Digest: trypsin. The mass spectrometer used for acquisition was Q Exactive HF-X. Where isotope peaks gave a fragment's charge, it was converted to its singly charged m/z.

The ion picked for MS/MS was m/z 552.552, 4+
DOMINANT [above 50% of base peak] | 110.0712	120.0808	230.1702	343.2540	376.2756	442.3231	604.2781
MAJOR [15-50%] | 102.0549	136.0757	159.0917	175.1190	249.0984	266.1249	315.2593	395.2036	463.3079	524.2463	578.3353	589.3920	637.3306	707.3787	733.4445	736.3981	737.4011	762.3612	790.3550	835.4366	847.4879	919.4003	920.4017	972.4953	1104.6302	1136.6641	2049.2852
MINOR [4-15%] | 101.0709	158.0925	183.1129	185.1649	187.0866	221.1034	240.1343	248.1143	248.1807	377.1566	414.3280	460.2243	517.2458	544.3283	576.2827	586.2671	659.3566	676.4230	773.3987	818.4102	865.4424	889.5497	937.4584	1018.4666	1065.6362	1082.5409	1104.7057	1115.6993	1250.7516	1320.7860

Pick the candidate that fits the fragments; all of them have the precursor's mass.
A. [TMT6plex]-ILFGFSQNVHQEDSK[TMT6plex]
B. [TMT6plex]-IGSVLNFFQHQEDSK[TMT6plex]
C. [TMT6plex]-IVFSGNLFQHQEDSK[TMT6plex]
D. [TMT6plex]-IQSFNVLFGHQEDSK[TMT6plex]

Choice C, [TMT6plex]-IVFSGNLFQHQEDSK[TMT6plex].

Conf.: 99%
Fragment matches: 120.0808: imm(F), 442.3231: b2, 230.1702: whole tag, 110.0712: imm(H), 343.2540: b1, 376.2756: y1, 972.4953: y6, 589.3920: b3, 463.3079: y2, 707.3787: y4, 835.4366: y5, 847.4879: b6, 102.0549: imm(E), 578.3353: y3, 315.2593: a1, 733.4445: b5, 266.1249: internal QH, 736.3981: parent^3, 676.4230: b4, 1082.5409: y7-18, 818.4102: y5-17, 414.3280: a2, 101.0709: imm(Q)